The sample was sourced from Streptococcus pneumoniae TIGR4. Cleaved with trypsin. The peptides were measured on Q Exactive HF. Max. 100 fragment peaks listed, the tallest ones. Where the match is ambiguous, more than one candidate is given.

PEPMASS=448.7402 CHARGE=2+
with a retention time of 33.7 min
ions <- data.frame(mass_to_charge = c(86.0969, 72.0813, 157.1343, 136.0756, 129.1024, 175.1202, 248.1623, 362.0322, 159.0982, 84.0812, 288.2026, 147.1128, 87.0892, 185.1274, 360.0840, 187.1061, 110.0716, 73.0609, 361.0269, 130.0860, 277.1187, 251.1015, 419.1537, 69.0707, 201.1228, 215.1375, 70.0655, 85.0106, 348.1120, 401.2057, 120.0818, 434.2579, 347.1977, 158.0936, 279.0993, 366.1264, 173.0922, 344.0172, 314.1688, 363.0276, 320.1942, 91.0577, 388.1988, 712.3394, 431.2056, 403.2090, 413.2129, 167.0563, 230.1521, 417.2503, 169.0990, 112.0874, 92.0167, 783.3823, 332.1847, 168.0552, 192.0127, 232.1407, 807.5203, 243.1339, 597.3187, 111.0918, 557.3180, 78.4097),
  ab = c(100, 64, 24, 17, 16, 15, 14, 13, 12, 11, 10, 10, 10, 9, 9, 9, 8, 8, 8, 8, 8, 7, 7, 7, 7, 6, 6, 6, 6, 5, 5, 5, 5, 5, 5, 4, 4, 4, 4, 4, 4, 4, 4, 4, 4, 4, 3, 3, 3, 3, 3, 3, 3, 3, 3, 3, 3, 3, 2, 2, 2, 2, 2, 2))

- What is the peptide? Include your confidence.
  IADYSVTK
Chance of being right: 99%

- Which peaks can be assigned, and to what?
  86.0969 L/I immonium, 72.0813 V immonium, 157.1343 a2+, 136.0756 Y immonium, 129.1024 y1-H2O+, 248.1623 y2+, 84.0812 K-NH3 immonium, 147.1128 y1+, 185.1274 b2+, 187.1061 internal-SV, 130.0860 y1-NH3+, 251.1015 internal-YS, 201.1228 internal-VT, 434.2579 y4+, 366.1264 internal-DYS, 712.3394 y6+, 230.1521 y2-H2O+, 783.3823 y7+, 597.3187 y5+

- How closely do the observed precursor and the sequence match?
  The m/z should be 448.7398 in theory, so the error is +0.8 ppm.

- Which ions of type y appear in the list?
  y1, y2, y4, y5, y6 and y7.